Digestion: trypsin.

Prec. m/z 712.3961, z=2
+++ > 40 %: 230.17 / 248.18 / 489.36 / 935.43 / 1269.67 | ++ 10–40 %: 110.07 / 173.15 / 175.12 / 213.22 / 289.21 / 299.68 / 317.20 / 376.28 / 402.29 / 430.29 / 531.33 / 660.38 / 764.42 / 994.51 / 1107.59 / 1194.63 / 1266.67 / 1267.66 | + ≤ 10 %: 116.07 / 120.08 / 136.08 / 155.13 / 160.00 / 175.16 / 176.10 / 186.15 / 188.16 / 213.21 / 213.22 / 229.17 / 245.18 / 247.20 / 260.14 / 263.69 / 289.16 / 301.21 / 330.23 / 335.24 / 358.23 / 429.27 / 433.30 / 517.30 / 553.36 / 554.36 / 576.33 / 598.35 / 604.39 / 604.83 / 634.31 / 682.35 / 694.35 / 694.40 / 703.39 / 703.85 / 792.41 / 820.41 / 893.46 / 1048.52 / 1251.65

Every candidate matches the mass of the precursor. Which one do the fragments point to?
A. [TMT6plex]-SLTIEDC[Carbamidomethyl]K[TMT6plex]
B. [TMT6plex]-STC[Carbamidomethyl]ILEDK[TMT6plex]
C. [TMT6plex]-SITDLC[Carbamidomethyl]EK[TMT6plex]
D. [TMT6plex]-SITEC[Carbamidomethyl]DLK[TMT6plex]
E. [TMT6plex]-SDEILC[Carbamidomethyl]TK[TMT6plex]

It's D: [TMT6plex]-SITEC[Carbamidomethyl]DLK[TMT6plex]. Matched fragment ions of the b and y series: 8 for A, 4 for B, 8 for C, 14 for D and 4 for E.

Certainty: 0.99
Assignments: 230.17 (intact tag) | 289.21 (a(1)) | 317.20 (b(1)) | 376.28 (y(1)) | 402.29 (a(2)) | 430.29 (b(2)) | 489.36 (y(2)) | 531.33 (b(3)) | 604.39 (y(3)) | 660.38 (b(4)) | 703.39 (p-H2O(2+)) | 764.42 (y(4)) | 792.41 (a(5)) | 820.41 (b(5)) | 893.46 (y(5)) | 935.43 (b(6)) | 994.51 (y(6)) | 1048.52 (b(7)) | 1107.59 (y(7))